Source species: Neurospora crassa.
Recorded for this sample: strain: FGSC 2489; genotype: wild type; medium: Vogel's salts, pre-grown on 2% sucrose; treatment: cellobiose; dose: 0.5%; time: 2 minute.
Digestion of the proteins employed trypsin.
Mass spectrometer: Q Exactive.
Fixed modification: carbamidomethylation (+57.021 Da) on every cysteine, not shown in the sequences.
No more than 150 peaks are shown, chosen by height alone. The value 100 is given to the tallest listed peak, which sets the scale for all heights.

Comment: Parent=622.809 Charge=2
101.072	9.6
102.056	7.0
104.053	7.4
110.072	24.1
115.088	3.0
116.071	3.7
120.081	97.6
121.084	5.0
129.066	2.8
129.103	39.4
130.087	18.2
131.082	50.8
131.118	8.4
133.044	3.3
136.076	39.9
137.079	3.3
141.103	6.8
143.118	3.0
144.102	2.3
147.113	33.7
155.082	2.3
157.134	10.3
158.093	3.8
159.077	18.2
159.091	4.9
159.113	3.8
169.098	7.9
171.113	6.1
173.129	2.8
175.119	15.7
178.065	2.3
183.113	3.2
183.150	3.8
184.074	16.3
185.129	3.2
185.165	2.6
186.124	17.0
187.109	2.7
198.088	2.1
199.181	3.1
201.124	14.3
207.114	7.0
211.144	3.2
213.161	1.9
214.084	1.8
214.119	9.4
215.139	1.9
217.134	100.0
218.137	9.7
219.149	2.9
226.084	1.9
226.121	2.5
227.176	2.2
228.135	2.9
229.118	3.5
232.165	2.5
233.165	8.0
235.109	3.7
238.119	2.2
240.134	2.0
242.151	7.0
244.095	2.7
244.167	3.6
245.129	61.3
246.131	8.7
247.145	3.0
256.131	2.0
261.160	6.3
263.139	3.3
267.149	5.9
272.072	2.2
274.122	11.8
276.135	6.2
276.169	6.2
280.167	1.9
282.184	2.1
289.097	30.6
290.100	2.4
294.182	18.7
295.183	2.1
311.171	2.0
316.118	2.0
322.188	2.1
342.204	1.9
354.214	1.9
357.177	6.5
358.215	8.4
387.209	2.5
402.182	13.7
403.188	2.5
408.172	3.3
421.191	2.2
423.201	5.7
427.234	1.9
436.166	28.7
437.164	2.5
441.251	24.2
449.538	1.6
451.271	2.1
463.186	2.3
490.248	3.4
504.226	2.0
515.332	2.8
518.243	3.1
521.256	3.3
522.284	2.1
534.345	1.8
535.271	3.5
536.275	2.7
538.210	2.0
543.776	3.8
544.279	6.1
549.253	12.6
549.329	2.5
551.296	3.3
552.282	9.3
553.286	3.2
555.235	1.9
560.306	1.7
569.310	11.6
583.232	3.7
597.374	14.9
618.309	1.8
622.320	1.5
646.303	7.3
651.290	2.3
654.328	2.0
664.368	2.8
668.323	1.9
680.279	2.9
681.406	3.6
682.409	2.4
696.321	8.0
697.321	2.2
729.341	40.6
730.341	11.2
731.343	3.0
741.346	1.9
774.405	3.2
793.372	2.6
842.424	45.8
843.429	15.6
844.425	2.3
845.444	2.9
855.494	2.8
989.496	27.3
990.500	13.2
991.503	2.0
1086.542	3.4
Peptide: SAPFICQFFK [99%]
Modifications: only the fixed ones
Chemical formula: C60H85N13O14S
Monoisotopic mass: 1243.6060 Da
Matched intensity: 47%
Backbone bonds with an ion: 8 of 9
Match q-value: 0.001
Protein: adenosine kinase (NCU00414, Q7RYP8)
Organism: Neurospora crassa
Precursor neutral mass: 1243.603 Da
Peptide ends: one end was not made by the enzyme
Stretches of unproven order: S1-A2
Ions assigned: 120.08 -> F immonium; 131.08 -> a2; 842.42 -> y6; 729.34 -> y5; 129.10 -> y1-H2O; 147.11 -> y1; 436.17 -> internal CQF; 989.50 -> y7; 441.25 -> y3; 294.18 -> y2; 130.09 -> y1-NH3; 159.08 -> b2; 843.43 -> y6 isotope; 402.18 -> internal ICQ; 990.50 -> y7 isotope; 549.25 -> internal FICQ; 569.31 -> y4; 730.34 -> y5 isotope; 101.07 -> Q immonium; 552.28 -> y4-NH3; 358.22 -> internal PFI; 646.30 -> internal PFICQ; 276.17 -> y2-H2O; 423.20 -> internal QFF; 121.08 -> F immonium isotope; 543.78 -> y8++; 583.23 -> internal CQFF; 1086.54 -> y8; 551.30 -> y4-H2O; 133.04 -> C(cam) immonium; 553.29 -> y4-NH3 isotope; 518.24 -> internal PFIC; 731.34 -> y5 2nd isotope; 228.14 -> a3; 793.37 -> internal PFICQF; 403.19 -> internal ICQ isotope; 844.43 -> y6 2nd isotope; 238.12 -> b3-H2O; 421.19 -> internal FIC; 295.18 -> y2 isotope; 256.13 -> b3; 991.50 -> y7 2nd isotope